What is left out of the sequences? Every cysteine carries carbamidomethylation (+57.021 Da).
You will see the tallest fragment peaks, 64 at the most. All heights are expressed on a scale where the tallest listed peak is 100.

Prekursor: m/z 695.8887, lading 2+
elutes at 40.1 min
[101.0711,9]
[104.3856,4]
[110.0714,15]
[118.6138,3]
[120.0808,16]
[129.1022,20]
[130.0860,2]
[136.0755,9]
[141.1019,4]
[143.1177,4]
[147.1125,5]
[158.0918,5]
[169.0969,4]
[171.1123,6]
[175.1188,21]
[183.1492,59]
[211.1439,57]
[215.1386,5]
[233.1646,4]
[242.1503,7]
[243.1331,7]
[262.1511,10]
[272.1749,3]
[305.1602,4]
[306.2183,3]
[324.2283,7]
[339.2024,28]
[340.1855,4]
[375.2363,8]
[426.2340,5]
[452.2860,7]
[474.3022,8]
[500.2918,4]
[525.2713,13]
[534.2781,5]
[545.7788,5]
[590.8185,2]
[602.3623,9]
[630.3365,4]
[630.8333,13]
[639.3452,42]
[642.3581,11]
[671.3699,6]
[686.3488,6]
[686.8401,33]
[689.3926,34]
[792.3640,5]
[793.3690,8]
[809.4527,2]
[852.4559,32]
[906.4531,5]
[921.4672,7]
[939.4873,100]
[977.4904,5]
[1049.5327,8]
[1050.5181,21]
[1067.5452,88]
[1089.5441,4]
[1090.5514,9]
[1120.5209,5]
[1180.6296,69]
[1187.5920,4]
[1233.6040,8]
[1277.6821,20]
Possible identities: {"IPLQSYSQVISR": "99%"}
Modifications: none | Calculated monoisotopic mass: 1389.7616 Da | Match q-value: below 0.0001 | Protein: Popeye domain-containing protein 2 (POPDC2, Q9HBU9) | Location: 340-351 | Organism: Homo sapiens | Neutral mass: 1389.763 Da | Stretches of unproven order: none
Ions assigned: y8 939.4873; y9 1067.5452; y10 1180.6296; a2 183.1492; b2 211.1439; y11++ 639.3452; y6 689.3926; y7 852.4559; int. PLQ 339.2024; y1 175.1188; y9-NH3 1050.5181; y11 1277.6821; y9-H2O++ 525.2713; y11-NH3++ 630.8333; y2 262.1511; imm. Y 136.0755; y5 602.3623; imm. Q 101.0711; y3 375.2363; y4 474.3022; y9-H2O 1049.5327; b3 324.2283; int. LQ 242.1503; b4 452.2860; int. PLQS 426.2340; y1-NH3 158.0918; y9++ 534.2781; y11-H2O++ 630.3365; b3-H2O 306.2183; y10++ 590.8185

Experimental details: The sample is from Homo sapiens. Experimental condition: material: right atrium biopsy; clinical group: mitral valve regurgitation; fraction: 5. Digested with trypsin. These are HCD spectra acquired on Q Exactive.